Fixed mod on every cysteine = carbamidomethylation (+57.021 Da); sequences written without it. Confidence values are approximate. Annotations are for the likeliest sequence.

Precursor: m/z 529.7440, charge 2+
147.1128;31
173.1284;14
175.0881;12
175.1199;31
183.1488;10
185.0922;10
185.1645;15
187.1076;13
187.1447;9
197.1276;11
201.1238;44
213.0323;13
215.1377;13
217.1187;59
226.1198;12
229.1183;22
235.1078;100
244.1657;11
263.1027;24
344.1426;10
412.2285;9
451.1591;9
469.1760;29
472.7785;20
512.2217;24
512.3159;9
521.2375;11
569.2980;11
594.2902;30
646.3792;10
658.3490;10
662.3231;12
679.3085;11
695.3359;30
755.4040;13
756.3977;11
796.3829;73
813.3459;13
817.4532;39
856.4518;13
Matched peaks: y1 = 147.1128; a2 = 235.1078; b2 = 263.1027; y5 = 594.2902; y6 = 695.3359; y7 = 796.3829
Sequence: DFTTGENFK (prob. 0.99)
Modified residues: none
Monoisotopic mass: 1057.4716 Da
Precursor error: +1.7 ppm
Explained intensity: 34%
Backbone bonds with an ion: 4 of 8
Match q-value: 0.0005
Protein's organism: Bos taurus
Measured neutral mass: 1057.473 Da
Stretches of unproven order: D1-F2, G5-F8

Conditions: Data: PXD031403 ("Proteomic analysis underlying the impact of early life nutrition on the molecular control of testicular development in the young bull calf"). The sample was taken from Bos taurus. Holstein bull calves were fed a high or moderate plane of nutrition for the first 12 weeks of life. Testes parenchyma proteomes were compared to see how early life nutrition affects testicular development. Experimental condition: material: testes parenchyma. Proteins were subjected to digestion with trypsin. The fragmentation method was HCD, and the measurements were made on Q Exactive.